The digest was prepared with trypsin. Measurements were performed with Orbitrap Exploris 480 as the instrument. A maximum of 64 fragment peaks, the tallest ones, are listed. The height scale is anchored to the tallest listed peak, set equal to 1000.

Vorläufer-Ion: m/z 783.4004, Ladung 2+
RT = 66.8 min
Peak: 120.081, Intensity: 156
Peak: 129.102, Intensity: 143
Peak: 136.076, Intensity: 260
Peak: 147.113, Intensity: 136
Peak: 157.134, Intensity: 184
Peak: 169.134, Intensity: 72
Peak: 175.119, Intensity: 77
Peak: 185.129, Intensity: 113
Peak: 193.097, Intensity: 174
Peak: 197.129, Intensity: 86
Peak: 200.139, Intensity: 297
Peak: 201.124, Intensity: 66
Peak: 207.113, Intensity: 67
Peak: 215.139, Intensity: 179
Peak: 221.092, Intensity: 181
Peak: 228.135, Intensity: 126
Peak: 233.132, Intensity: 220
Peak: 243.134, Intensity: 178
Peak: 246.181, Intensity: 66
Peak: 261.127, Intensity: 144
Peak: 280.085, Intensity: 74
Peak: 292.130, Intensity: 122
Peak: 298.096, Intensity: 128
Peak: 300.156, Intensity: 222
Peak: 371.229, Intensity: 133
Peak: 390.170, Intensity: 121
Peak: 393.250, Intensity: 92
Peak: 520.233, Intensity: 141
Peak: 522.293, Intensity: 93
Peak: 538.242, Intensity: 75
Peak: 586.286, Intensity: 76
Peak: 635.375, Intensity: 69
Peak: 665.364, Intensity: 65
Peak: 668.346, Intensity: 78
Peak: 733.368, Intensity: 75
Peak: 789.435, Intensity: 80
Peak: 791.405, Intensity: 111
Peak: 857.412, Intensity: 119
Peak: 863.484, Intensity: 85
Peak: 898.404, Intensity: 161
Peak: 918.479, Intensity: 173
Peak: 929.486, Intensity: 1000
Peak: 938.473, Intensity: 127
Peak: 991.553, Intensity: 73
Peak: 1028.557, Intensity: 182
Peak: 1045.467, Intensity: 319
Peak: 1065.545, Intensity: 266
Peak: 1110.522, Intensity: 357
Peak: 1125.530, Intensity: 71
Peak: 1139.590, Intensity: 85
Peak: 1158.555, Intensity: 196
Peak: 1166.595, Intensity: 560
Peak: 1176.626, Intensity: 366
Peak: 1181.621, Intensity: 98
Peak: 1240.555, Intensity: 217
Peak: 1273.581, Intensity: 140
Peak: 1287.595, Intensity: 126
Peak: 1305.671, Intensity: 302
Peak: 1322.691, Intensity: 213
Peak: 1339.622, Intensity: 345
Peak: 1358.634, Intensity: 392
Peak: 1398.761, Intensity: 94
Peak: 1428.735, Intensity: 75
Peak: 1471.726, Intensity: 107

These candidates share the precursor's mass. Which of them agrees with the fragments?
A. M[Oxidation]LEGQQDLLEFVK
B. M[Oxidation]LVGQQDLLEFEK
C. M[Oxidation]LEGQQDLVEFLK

Which one? A, M[Oxidation]LEGQQDLLEFVK. Matched b and y ions per candidate: 11 for A, 3 for B and 8 for C.

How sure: 0.99
Fragment annotation: 1176.626 is y10 | 1305.671 is y11 | 233.132 is a2 | 120.081 is Imm-F | 261.127 is b2 | 129.102 is y1-H2O | 147.113 is y1 | 390.170 is b3 | 522.293 is y4 | 393.250 is y3 | 197.129 is b2-CH4SO | 863.484 is y7 | 991.553 is y8 | 635.375 is y5 | 246.181 is y2